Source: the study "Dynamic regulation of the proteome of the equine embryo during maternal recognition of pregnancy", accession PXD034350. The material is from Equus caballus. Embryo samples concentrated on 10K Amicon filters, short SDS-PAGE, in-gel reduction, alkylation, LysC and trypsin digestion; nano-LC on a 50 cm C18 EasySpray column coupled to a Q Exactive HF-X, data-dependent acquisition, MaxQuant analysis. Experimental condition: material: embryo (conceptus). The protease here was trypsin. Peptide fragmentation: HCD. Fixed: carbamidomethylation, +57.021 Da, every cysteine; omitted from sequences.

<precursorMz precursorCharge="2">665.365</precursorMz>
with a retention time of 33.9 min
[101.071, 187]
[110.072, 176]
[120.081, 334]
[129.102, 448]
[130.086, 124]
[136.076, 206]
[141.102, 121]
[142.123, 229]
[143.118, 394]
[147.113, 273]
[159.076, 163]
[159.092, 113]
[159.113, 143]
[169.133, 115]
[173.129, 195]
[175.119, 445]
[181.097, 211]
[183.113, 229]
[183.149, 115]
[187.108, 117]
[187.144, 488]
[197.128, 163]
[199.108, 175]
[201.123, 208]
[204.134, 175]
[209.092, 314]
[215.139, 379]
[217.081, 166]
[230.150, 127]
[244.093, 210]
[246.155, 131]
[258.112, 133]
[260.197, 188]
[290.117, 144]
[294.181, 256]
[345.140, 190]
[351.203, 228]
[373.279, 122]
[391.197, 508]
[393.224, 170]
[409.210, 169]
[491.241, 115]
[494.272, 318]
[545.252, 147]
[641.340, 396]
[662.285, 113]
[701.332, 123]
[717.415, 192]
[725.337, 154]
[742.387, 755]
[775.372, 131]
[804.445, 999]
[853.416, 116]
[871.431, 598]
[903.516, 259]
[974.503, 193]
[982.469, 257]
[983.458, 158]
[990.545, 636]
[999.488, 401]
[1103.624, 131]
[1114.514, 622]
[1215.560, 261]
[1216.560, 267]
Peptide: EPISVSSEQLLK [confident, 99%]
Theoretical neutral mass: 1328.7187 Da
Intensity explained: 27%
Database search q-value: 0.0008
Protein: Carbonic anhydrase (CA2, F6YS25)
Species: Equus caballus
Neutral mass: 1328.715 Da
Matched peaks: Imm-Q 101.07, y1-18 129.10, y1-17 130.09, y1 147.11, a2 199.11, b2-18 209.09, y2 260.20, int SEQ 345.14, y3 373.28, b4-18 409.21, y6 717.42, y7 804.45, y8 903.52, y9 990.55, y10 1103.62
Probably mixed in: ITDQETFTFAR (2+), giving y1 175.12, b2 215.14, y2 246.16, y3 393.22, y4 494.27, y5 641.34, y6 742.39, y7 871.43, y8 999.49, y9 1114.51, y10 1215.56